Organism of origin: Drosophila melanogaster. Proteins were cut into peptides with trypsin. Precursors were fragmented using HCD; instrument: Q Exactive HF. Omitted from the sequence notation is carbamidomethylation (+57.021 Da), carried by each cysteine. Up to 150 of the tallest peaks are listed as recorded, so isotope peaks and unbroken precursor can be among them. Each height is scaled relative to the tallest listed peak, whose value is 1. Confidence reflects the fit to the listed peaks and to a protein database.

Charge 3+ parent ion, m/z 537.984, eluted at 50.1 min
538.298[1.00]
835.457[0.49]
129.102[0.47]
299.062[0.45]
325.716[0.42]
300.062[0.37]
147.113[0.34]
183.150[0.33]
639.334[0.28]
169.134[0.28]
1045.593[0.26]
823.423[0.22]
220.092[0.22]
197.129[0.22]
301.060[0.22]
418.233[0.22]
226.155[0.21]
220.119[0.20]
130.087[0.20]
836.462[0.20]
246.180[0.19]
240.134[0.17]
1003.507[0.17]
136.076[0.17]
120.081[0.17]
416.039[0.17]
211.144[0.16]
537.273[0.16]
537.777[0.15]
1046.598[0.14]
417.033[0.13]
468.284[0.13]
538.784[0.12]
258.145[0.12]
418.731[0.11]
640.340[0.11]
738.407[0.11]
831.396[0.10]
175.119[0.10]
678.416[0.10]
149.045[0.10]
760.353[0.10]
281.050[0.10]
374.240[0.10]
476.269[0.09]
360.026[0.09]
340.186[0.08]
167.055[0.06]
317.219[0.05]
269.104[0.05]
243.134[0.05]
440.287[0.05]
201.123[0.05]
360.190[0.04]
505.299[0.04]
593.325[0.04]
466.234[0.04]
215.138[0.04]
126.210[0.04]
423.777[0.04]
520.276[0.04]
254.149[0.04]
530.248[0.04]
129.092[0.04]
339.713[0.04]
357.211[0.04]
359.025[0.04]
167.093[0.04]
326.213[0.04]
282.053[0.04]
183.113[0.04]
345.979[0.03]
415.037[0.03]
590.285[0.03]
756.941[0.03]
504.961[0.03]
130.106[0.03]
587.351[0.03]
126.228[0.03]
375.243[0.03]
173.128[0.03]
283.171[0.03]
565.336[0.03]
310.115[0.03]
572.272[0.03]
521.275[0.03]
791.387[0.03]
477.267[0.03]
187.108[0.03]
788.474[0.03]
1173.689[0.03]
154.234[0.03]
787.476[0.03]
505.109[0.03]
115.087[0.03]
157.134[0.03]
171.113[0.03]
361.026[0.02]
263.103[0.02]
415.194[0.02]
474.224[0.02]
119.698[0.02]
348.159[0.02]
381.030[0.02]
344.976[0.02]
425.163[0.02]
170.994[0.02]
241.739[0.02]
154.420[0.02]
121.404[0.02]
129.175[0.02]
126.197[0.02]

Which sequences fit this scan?
VPIEKPIPVYTEVK
Posterior probability: 99%
Other possibilities: none

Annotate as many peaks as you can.
y7 (835.457); y1-H2O (129.102); y1 (147.113); y5 (639.334); a2 (169.134); y9 (1045.593); b2 (197.129); y7++ (418.233); y1-NH3 (130.087); y7 M+1 (836.462); y2 (246.180); imm. Y (136.076); y9 M+1 (1046.598); internal PIEK (468.284); y7++ M+1 (418.731); y5 M+1 (640.340); y6 (738.407); internal PIEKPI (678.416); y4 (476.269); internal PIE (340.186); internal PVY (360.190); y13+++ M+1 (505.299); y3-H2O (357.211); internal PVYTE (590.285); y13++ (756.941); y13+++ (504.961); y1-H2O M+1 (130.106); y10++ (587.351); internal PIEKP (565.336); y10 (1173.689)